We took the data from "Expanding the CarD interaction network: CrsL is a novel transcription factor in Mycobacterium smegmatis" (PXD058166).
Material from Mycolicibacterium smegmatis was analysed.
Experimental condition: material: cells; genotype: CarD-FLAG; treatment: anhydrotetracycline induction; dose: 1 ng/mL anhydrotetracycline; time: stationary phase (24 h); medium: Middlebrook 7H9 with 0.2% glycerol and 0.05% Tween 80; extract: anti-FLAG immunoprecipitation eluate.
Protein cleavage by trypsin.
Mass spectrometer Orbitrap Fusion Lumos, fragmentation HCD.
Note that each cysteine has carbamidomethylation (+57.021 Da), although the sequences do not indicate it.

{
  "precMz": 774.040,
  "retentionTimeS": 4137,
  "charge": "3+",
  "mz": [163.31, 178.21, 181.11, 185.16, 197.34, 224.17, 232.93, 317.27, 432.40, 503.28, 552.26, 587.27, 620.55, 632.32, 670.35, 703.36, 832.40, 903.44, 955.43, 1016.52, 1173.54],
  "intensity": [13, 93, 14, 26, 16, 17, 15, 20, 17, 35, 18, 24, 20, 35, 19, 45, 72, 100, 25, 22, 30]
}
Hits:
1. LVANSPDEEFAMLAEAENELK (prob. 90%)
PTMs: none | Formula: C100H158N24O37S | Monoisotopic mass: 2319.0940 Da | Observed mass: 2319.098 Da
Peaks accounted for: 185.16 (a2), 503.28 (y4), 632.32 (y5), 703.36 (y6), 832.40 (y7), 903.44 (y8), 955.43 (b9), 1016.52 (y9), 1173.54 (b11)